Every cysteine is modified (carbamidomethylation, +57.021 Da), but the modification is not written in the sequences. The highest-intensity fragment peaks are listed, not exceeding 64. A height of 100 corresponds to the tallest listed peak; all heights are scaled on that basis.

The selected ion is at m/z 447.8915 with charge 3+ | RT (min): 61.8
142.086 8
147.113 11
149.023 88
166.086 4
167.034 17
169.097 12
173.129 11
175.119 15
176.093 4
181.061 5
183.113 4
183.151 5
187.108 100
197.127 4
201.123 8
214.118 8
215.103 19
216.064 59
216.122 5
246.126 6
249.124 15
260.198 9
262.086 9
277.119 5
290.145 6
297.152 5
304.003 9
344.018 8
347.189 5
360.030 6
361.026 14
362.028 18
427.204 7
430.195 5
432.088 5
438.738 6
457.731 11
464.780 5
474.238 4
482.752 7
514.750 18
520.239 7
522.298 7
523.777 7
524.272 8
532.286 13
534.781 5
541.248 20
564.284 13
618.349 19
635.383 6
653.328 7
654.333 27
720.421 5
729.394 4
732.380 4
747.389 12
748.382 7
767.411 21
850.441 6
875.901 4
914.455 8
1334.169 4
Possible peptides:
1. DVVNM(+15.99)LLNHDR, 99%
Molecular formula: C55H92N18O19S | Theoretical neutral mass: 1340.6507 Da | Precursor error: +1.5 ppm | Intensity explained: 37% | Backbone bonds with an ion: 9 of 10 | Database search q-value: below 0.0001 | Source protein: Glycogen phosphorylase, brain form (PYGB, Q3B7M9) | Protein positions: 761-771 | Organism: Bos taurus
Assignments: 175.119 = y(1); 187.108 = a(2); 215.103 = b(2); 290.145 = y(2); 427.204 = y(3); 457.731 = y(7) 2+; 474.238 = internal VNM(+15.99)L; 482.752 = y(8)-CH4SO 2+; 514.750 = y(8) 2+; 532.286 = y(9)-CH4SO 2+; 541.248 = y(4); 564.284 = y(9) 2+; 654.333 = y(5); 767.411 = y(6); 914.455 = y(7)

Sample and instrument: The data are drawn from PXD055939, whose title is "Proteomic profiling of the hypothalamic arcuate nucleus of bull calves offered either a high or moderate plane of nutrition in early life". The sample was prepared from Bos taurus. The study asks how a high versus moderate plane of nutrition from 2 to 12 weeks of age affects the proteome of the hypothalamic arcuate nucleus in dairy bull calves, in the context of earlier reproductive development. Arcuate nucleus tissue was collected at 12 weeks of age from calves in both diet groups and analysed by label-free proteomics, alongside miRNA and mRNA sequencing. The peptides come from proteins digested with trypsin. The instrument in this experiment was Q Exactive HF; ions were fragmented by HCD.